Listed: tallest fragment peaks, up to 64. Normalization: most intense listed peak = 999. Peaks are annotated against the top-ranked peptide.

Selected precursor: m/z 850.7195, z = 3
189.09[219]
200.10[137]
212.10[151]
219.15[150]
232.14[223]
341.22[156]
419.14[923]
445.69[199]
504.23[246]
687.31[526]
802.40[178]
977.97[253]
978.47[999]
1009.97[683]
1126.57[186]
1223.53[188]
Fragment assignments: 189.09: b2 | 232.14: y2 | 419.14: b4 | 687.31: y5 | 977.97: y17-64^2 | 1009.97: y17^2
Best candidate: STDDIPPM(+15.99)PEGHQLTIDYYEGR - low
Precursor neutral mass: 2549.137 Da

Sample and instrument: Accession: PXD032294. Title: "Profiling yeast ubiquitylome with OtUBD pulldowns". The origin of the sample is Saccharomyces cerevisiae. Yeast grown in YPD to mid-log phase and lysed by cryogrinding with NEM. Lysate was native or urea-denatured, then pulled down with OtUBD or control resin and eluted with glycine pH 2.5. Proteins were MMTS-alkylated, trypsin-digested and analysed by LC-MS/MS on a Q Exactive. The sample: material: whole cell lysate, affinity pulldown eluate; medium: YPD; time: mid-exponential phase. Digest: trypsin. Acquisition instrument: Q Exactive.